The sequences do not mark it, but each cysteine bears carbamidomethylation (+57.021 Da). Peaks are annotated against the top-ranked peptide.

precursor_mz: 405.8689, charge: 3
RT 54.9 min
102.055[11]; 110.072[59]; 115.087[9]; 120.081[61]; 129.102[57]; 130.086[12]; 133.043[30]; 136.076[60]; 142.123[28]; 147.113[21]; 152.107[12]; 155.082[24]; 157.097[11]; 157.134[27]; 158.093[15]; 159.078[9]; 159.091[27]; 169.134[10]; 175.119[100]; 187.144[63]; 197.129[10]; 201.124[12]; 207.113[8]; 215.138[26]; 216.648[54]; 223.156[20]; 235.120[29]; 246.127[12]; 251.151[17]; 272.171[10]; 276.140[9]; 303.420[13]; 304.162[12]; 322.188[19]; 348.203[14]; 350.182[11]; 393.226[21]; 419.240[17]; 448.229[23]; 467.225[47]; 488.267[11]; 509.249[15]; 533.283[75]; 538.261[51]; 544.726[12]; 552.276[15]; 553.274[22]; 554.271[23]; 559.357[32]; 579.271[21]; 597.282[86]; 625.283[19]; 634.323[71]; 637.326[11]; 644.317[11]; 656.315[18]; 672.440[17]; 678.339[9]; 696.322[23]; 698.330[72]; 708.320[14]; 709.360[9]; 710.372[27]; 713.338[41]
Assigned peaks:
  175.119 y1 +R
  304.162 y2 +E
  467.225 y3 +Y
  538.261 y4 +A
  637.326 y5 +V
  235.120 b2 +PH
  348.203 b3 +L
  419.240 b4 +A
  579.271 b5 +C
  678.339 b6 +V
  158.093 y1-NH3
  322.188 internal-HLA
  102.055 immonium E
  110.072 immonium H
  133.043 immonium C(cam)
  136.076 immonium Y
Call: PHLACVAYER, probability 99%
Mods: only the fixed ones
Elemental formula: C53H82N16O15S
Theoretical neutral mass: 1214.5866 Da
Precursor mass error: -1.4 ppm
Matched intensity: 29%
Bonds covered: 8 of 9
Precursor neutral mass: 1214.585 Da
Peptide ends: one end was not made by the enzyme
Residues the ladder does not order: P1-H2

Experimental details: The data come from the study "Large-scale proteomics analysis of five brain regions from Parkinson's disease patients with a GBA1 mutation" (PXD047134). Species of origin: Homo sapiens. Proteins were digested with trypsin. Spectra were recorded on Q Exactive HF using HCD fragmentation.